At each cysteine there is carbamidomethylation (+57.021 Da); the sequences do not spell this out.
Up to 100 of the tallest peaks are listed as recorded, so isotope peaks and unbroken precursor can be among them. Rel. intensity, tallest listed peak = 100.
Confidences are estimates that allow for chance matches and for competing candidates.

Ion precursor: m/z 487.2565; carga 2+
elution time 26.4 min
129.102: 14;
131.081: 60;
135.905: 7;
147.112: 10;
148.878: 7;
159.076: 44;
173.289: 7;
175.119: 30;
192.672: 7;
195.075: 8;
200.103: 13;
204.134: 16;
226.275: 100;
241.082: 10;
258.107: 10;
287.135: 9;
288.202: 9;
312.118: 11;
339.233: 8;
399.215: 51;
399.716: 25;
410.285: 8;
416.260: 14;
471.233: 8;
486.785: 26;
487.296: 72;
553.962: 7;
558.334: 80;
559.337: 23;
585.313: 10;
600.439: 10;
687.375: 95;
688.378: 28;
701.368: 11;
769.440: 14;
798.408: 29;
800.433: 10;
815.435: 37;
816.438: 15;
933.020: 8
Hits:
* SAQEAAQLR	99%
Modifications: none
Chemical formula: C39H68N14O15
Monoisotopic mass: 972.4989 Da
Mass error: -0.4 ppm
Explained peaks: 131.08 -> a2; 159.08 -> b2; 175.12 -> y1; 200.10 -> int AQ; 258.11 -> int QE; 287.14 -> b3; 288.20 -> y2; 399.22 -> y7-18^2; 399.72 -> y7-18^2 M+1; 416.26 -> y3; 558.33 -> y5; 559.34 -> y5 M+1; 687.38 -> y6; 688.38 -> y6 M+1; 798.41 -> y7-17; 815.44 -> y7; 816.44 -> y7 M+1

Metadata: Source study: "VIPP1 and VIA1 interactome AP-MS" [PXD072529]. The study covers Synechocystis sp. PCC 6803 and Chlamydomonas reinhardtii. Digitonin lysis, anti-VIPP1 (Protein A Dynabeads) or anti-FLAG M2 immunoprecipitation, SDS-PAGE, in-gel reduction, alkylation and trypsin digestion; nano-LC C18 with Orbitrap Exploris 480 FAIMS DDA or Orbitrap Astral DIA. For digestion, trypsin was used. Ions fragmented via HCD.